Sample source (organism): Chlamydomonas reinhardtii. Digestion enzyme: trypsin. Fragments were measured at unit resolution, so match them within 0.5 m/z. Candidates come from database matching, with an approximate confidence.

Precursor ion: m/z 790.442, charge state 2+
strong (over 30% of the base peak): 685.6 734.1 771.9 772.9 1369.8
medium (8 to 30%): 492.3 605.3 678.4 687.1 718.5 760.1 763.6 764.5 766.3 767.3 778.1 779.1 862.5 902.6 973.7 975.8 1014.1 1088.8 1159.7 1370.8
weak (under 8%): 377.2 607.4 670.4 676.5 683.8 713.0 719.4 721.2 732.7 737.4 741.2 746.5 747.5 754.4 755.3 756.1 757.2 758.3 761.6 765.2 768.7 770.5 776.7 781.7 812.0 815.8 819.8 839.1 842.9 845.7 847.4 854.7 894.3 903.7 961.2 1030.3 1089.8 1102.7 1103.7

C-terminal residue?
Arginine [R].

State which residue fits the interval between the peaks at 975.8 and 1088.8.
Measured gap 113.0 versus residue mass 113.1: a match to leucine or isoleucine (L/I).

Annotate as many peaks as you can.
y(3)+	377.2
y(4)+	492.3
y(5)+	605.3
b(6)+	607.4
b(7)+	678.4
y(13)++	685.6
y(6)+	718.5
y(6)+ M+1	719.4
y(14)++	734.1
parent-H2O++	781.7
b(9)+	862.5
y(8)+	902.6
y(8)+ M+1	903.7
y(9)+	973.7
b(10)+	975.8
b(11)+	1088.8
b(11)+ M+1	1089.8
y(10)+	1102.7
y(10)+ M+1	1103.7
y(11)+	1159.7
y(13)+	1369.8
y(13)+ M+1	1370.8

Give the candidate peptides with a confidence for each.
1) LPPLGEALALLDMAR - high